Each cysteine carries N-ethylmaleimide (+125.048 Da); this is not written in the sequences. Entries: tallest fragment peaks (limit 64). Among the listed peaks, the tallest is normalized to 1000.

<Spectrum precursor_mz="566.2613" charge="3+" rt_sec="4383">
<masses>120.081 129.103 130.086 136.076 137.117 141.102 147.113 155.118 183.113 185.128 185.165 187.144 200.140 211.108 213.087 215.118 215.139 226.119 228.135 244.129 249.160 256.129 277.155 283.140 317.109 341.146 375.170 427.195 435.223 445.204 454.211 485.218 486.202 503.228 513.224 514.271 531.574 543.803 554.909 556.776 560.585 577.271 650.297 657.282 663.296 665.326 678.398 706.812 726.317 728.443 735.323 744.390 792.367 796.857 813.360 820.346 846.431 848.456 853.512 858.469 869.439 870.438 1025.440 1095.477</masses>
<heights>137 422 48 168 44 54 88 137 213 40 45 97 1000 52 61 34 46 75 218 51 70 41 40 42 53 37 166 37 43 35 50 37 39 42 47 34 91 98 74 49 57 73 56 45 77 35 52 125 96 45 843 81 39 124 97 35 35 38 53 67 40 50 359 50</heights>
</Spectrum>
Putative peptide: NLGSGDKPDYFQCK [0.99]
Modifications: only the fixed ones
Molecular formula: C74H109N19O25S
Explained intensity: 66%
Bond coverage: 10 of 13
Source protein: Replication protein A 70 kDa DNA-binding subunit (RPA1, Q24492)
Protein's organism: Drosophila melanogaster
Neutral mass: 1695.762 Da
Residues the ladder does not order: N1-L2, G5-D6, P8-D9
Annotated peaks:
120.081,Imm-F
129.103,y1-H2O
130.086,y1-NH3
136.076,Imm-Y
147.113,y1
200.140,a2
211.108,b2-NH3
213.087,internal PD
228.135,b2
244.129,internal DK
317.109,internal GSGD
375.170,y2
485.218,y3-H2O
486.202,y3-NH3
503.228,y3
513.224,y7^2
560.585,prec-NH3^3
577.271,y8^2
650.297,y4
663.296,y10^2
706.812,y11^2
726.317,y12-H2O^2
735.323,y12^2
813.360,y5
1025.440,y7

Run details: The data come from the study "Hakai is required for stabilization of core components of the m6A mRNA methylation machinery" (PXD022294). The biological material was derived from Drosophila melanogaster. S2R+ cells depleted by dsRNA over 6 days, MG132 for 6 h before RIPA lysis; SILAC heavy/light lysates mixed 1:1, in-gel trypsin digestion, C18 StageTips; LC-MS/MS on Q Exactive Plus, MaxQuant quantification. Sample conditions: strain: S2R+; material: cells; silac mix: Hakai knockdown (heavy) vs lacZ control knockdown (light), forward. Proteolysis: trypsin. Fragmentation: HCD; instrument: Q Exactive Plus.